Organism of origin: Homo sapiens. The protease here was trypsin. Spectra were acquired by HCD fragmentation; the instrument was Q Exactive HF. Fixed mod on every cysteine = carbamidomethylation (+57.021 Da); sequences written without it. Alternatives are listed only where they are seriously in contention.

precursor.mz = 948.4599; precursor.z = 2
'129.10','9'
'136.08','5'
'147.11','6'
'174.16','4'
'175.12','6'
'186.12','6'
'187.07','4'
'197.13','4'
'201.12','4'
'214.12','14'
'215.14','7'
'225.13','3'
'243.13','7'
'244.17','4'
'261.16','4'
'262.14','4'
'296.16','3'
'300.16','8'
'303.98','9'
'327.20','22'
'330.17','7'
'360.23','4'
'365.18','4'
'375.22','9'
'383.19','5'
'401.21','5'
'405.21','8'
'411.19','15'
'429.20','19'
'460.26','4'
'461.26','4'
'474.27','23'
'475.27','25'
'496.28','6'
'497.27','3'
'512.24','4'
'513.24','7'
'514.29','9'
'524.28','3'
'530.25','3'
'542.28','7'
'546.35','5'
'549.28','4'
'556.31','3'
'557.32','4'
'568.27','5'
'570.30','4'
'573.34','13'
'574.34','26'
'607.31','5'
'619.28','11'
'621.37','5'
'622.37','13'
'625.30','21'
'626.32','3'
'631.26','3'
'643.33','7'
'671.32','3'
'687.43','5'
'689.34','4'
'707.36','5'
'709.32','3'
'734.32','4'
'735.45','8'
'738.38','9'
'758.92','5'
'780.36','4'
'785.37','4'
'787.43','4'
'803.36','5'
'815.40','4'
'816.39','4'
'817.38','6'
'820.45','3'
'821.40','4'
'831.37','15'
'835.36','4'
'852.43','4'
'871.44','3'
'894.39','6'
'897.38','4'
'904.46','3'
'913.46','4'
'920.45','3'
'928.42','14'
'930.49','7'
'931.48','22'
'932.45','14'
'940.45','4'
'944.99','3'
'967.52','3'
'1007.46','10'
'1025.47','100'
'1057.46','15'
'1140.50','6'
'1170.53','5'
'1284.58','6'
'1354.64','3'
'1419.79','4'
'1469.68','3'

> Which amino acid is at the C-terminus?
Lysine [K].

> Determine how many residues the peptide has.
18 residues long.

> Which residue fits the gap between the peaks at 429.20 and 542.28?
A gap of 113.08 fits leucine or isoleucine (L/I), residue mass 113.08.

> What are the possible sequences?
ELADITLDPPPN(deam)CSAGPK
Conf.: almost certain

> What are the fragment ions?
[(147.11, "y1"), (244.17, "y2"), (619.28, "y6"), (734.32, "y7"), (831.37, "y8"), (928.42, "y9"), (1025.47, "y10"), (513.24, "y10++"), (1140.50, "y11"), (1354.64, "y13"), (243.13, "b2"), (429.20, "b4"), (542.28, "b5"), (643.33, "b6"), (871.44, "b8"), (129.10, "y1-H2O"), (1007.46, "y10-H2O"), (225.13, "b2-H2O"), (296.16, "b3-H2O"), (411.19, "b4-H2O"), (524.28, "b5-H2O"), (215.14, "a2"), (300.16, "internal LAD"), (330.17, "internal DIT")]

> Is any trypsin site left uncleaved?
None were missed.